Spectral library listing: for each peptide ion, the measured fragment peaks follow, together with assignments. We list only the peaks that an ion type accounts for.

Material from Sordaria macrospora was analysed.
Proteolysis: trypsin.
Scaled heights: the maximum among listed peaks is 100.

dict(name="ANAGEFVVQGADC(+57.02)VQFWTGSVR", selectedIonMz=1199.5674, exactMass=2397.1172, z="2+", MZ=np.array([175.12, 186.09, 257.13, 258.11, 274.19, 297.12, 372.15, 418.24, 426.16, 443.19, 519.29, 572.25, 573.23, 590.26, 672.30, 689.33, 705.37, 771.36, 788.39, 852.43, 980.49, 1239.58, 1354.61, 1482.68, 1610.72, 1709.82, 1955.93]), y=np.array([13, 18, 21, 5, 5, 6, 7, 15, 11, 7, 33, 7, 34, 13, 56, 7, 47, 12, 8, 27, 40, 21, 64, 100, 45, 50, 20]), ann=["y1", "b2", "b3", "internal AGE", "y2", "b4-NH3", "internal NAGE", "y4", "b5-NH3", "b5", "y5", "b6-H2O", "b6-NH3", "b6", "b7-NH3", "b7", "y6", "b8-NH3", "b8", "y7", "y8", "y10", "y11", "y13", "y14", "y15", "y17"])
Match confidence: almost certain

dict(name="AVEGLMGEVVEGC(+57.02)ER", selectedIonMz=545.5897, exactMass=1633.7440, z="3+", MZ=np.array([133.04, 143.12, 159.08, 169.06, 171.11, 171.15, 175.12, 187.07, 199.14, 201.12, 229.12, 286.14, 300.15, 302.15, 304.16, 318.11, 357.18, 417.18, 431.19, 464.19, 504.18, 521.21, 601.30, 630.32, 632.24, 633.23, 650.26, 658.32, 749.33, 759.37, 769.35, 787.36, 848.39, 868.42, 886.43, 977.43, 1034.46, 1165.51]), y=np.array([4, 31, 2, 3, 17, 12, 13, 8, 6, 10, 9, 8, 9, 2, 6, 6, 5, 3, 2, 4, 3, 79, 4, 2, 12, 3, 100, 3, 63, 4, 4, 16, 16, 1, 7, 5, 22, 6]), ann=["imm C(cam)", "a2", "internal EG-CO", "internal EG-H2O", "b2", "internal VV-CO", "y1", "internal EG", "internal VV", "internal VE-CO", "internal VE", "internal VEG", "b3", "internal GLM", "y2", "internal MGE", "b4", "internal MGEV", "internal EGLM", "y3", "y4-NH3", "y4", "b6", "a7", "y5-H2O", "y5-NH3", "y5", "b7", "y6", "a8", "b8-H2O", "b8", "y7", "b9-H2O", "b9", "y8", "y9", "y10"])
Match confidence: almost certain

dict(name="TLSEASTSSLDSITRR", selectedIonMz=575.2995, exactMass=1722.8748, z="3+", MZ=np.array([159.08, 171.08, 175.12, 187.14, 189.09, 201.12, 215.14, 217.08, 288.12, 302.17, 316.69, 415.24, 517.78, 615.36, 632.38, 638.33, 711.86, 730.39, 746.37, 755.38, 811.92, 843.46, 930.49, 1135.61, 1205.62, 1222.64, 1293.67]), y=np.array([1, 2, 10, 98, 5, 1, 20, 8, 5, 1, 5, 1, 3, 2, 17, 1, 9, 3, 7, 100, 2, 3, 3, 4, 1, 21, 41]), ann=["internal AS", "internal ST-H2O", "y1", "a2", "internal ST", "internal LS", "b2", "internal SE", "internal SEA", "b3", "y5^2+", "y3-NH3", "y9^2+", "y5-NH3", "y5", "y12-H2O^2+", "y13^2+", "y6-NH3", "y14-H2O^2+", "y14^2+", "y15^2+", "y7-NH3", "y8-NH3", "y10", "y11-NH3", "y11", "y12"])
Match confidence: almost certain

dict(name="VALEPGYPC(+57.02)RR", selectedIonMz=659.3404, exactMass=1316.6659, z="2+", MZ=np.array([112.09, 136.07, 143.12, 171.11, 175.12, 185.13, 215.14, 243.13, 284.20, 314.17, 318.15, 376.19, 385.24, 413.24, 414.19, 444.71, 453.22, 508.74, 517.74, 571.28, 574.29, 588.30, 609.80, 650.33, 650.82, 731.33, 791.36, 808.39, 888.41, 905.44, 1017.46, 1143.55]), y=np.array([4, 1, 4, 20, 12, 2, 1, 7, 15, 2, 1, 2, 3, 3, 2, 13, 100, 3, 2, 11, 11, 5, 8, 4, 5, 8, 4, 2, 38, 18, 6, 6]), ann=["imm R-NH3", "imm Y", "a2", "b2", "y1", "internal AL", "internal LE-CO", "internal LE", "b3", "internal ALE", "internal PGY", "y5^2+", "a4", "b4", "internal PC(+57.02)R", "y7-NH3^2+", "y7^2+", "y8-H2O^2+", "y8^2+", "y4-NH3", "y9^2+", "y4", "y10^2+", "precursor-H2O^2+", "precursor-NH3^2+", "internal PGYPC(+57.02)R", "y6-NH3", "y6", "y7-NH3", "y7", "y8-NH3", "b10"])
Match confidence: almost certain

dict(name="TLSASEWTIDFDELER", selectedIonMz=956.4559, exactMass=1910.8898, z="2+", MZ=np.array([159.08, 159.09, 175.12, 187.14, 197.13, 199.07, 215.14, 217.08, 246.11, 284.16, 302.17, 304.16, 355.20, 417.25, 546.29, 571.27, 661.31, 808.39, 923.41, 1036.50, 1137.55, 1323.63, 1452.66, 1539.71, 1679.75, 1697.76]), y=np.array([3, 6, 12, 43, 2, 3, 27, 5, 4, 15, 7, 3, 9, 4, 20, 2, 11, 38, 53, 49, 100, 92, 28, 44, 5, 24]), ann=["internal SA", "imm W", "y1", "a2", "b2-H2O", "internal SE-H2O", "b2", "internal SE", "internal SAS", "b3-H2O", "b3", "y2", "b4-H2O", "y3", "y4", "b6-H2O", "y5", "y6", "y7", "y8", "y9", "y10", "y11", "y12", "y14-H2O", "y14"])
Match confidence: almost certain

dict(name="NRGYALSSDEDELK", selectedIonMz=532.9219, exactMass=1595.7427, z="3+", MZ=np.array([129.10, 130.09, 136.08, 147.08, 147.11, 157.06, 173.13, 175.07, 201.12, 203.07, 245.08, 254.13, 260.20, 271.15, 360.10, 371.23, 374.12, 389.24, 447.13, 463.24, 474.21, 489.14, 491.24, 504.27, 545.24, 562.27, 615.30, 633.31, 647.36, 675.36, 744.37, 748.34, 762.39, 835.37, 904.39, 922.40, 1035.48]), y=np.array([8, 5, 4, 4, 9, 3, 3, 5, 2, 3, 7, 1, 10, 3, 2, 5, 2, 3, 1, 4, 1, 3, 17, 8, 1, 100, 4, 16, 16, 35, 6, 27, 6, 29, 3, 40, 3]), ann=["y1-H2O", "y1-NH3", "imm Y", "internal SS-CO", "y1", "internal SS-H2O", "internal LS-CO", "internal SS", "internal LS", "internal SD", "internal DE", "b2-NH3", "y2", "b2", "internal DED", "y3-H2O", "internal EDE", "y3", "internal SDED", "a4", "b4-NH3", "internal DEDE", "b4", "y4", "b5-NH3", "b5", "y5-H2O", "y5", "a6", "b6", "b7-H2O", "y6", "b7", "y7", "y8-H2O", "y8", "y9"])
Match confidence: almost certain